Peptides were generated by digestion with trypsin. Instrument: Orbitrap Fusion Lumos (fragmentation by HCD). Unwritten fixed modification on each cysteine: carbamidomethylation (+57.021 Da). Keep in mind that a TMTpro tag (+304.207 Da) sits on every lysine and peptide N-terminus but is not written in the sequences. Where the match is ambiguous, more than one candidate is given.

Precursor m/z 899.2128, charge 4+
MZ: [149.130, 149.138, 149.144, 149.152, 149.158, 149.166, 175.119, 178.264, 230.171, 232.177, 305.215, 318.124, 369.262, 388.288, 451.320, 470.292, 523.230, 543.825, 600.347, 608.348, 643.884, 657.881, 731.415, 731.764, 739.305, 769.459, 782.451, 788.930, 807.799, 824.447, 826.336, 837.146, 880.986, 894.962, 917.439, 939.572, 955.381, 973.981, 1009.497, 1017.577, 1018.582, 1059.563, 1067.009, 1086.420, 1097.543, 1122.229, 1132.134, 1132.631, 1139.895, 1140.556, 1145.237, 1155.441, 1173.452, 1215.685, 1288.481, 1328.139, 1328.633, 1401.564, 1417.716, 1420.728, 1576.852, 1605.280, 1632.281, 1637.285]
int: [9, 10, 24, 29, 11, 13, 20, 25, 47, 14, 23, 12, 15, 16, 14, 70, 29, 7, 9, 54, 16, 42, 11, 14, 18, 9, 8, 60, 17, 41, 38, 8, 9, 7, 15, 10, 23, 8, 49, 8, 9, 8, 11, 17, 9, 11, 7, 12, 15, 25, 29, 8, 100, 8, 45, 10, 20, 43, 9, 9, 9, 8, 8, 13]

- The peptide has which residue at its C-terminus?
  Arginine, symbol R.

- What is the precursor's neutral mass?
  Taking the proton mass 1.00728 off the m/z and then multiplying by 4 gives 3592.822 Da.

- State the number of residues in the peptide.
  23 residues.

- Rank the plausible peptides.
  KSDFEVFDALKLDSMESSETSCR
Certainty: 99%

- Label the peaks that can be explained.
  - 175.119: y1
- 305.215: tag ion
- 318.124: y2-NH3
- 369.262: b1²⁺
- 470.292: b3²⁺
- 523.230: y4
- 543.825: b4²⁺
- 608.348: b5²⁺
- 657.881: b6²⁺
- 731.415: b7²⁺
- 731.764: b11³⁺
- 739.305: y6
- 769.459: b12³⁺
- 788.930: b8²⁺
- 807.799: b13³⁺
- 824.447: b9²⁺
- 826.336: y7
- 880.986: b10²⁺
- 894.962: prec-NH3⁴⁺
- 917.439: y13²⁺
- 939.572: b3
- 955.381: y8
- 973.981: y14²⁺
- 1009.497: y15²⁺
- 1067.009: y16²⁺
- 1086.420: y9
- 1155.441: y10-H2O
- 1173.452: y10
- 1215.685: b5
- 1288.481: y11
- 1328.139: y20²⁺
- 1328.633: y20²⁺ 13C
- 1401.564: y12
- 1576.852: b8